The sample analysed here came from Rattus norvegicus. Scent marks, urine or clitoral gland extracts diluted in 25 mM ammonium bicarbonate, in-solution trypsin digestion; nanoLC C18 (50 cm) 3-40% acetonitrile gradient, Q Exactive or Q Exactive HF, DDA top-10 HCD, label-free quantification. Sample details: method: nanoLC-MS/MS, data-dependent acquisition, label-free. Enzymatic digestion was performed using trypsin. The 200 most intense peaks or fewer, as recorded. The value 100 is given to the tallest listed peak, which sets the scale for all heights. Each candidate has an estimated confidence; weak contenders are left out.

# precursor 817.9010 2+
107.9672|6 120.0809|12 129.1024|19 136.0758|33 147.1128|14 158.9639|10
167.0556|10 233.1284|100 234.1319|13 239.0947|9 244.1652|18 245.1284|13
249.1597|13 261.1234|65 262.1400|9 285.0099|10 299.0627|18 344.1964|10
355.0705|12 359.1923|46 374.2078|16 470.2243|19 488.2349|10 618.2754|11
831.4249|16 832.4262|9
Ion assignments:
147.1128,y1
262.1400,y2
359.1923,y3
488.2349,y4
831.4249,y7
261.1234,b2
374.2078,b3
618.2754,b5
129.1024,y1-H2O
470.2243,y4-H2O
233.1284,a2
245.1284,internal PF
344.1964,internal PFV
120.0809,immonium F
136.0758,immonium Y
234.1319,a2 13C
832.4262,y7 13C
Putative peptide: PYLEDVSPFVEPDK (0.99)
Modified residues: none
Elemental formula: C76H111N15O25
Monoisotopic mass: 1633.7876 Da
Cleavage: one end was not made by the enzyme
Order not fixed by the main ion series: P1-Y2, E4-D5, V6-S7, P8-V10